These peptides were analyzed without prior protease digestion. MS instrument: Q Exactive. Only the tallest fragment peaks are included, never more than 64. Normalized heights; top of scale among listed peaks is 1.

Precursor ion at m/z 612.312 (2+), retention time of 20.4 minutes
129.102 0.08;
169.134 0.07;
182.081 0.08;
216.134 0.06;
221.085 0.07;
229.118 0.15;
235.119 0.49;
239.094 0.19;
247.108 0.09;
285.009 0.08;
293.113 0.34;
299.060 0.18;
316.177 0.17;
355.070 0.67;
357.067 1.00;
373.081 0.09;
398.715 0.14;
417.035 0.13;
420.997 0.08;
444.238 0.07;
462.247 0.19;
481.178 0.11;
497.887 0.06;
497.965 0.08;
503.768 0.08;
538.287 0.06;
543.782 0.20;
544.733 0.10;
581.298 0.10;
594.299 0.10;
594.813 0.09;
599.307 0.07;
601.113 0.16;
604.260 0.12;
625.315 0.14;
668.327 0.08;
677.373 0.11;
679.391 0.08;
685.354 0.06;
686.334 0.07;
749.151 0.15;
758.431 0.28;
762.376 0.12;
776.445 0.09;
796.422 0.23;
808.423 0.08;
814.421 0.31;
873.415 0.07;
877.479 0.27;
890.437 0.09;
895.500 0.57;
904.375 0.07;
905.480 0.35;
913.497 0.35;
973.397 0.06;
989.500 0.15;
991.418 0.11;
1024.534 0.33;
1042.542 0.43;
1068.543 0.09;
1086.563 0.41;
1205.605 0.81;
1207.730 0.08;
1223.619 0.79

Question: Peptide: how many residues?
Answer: The peptide has 10 residues.

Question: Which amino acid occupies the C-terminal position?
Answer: The residue is tyrosine (Y).

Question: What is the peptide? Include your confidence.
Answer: HPVQHSKVEY - 0.99

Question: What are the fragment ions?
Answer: 182.081 = y1, 216.134 = int(SK), 229.118 = int(VE), 235.119 = b2, 293.113 = y2-H2O, 316.177 = b3-H2O, 398.715 = b7-H2O 2+, 444.238 = b4-H2O, 462.247 = b4, 538.287 = y4, 543.782 = y9 2+, 581.298 = b5-H2O, 599.307 = b5, 625.315 = y5, 668.327 = b6-H2O, 677.373 = int(PVQHSK), 686.334 = b6, 762.376 = y6, 796.422 = b7-H2O, 814.421 = b7, 873.415 = y7-NH3, 890.437 = y7, 895.500 = b8-H2O, 913.497 = b8, 989.500 = y8, 1024.534 = b9-H2O, 1042.542 = b9, 1068.543 = y9-H2O, 1086.563 = y9, 1223.619 = precursor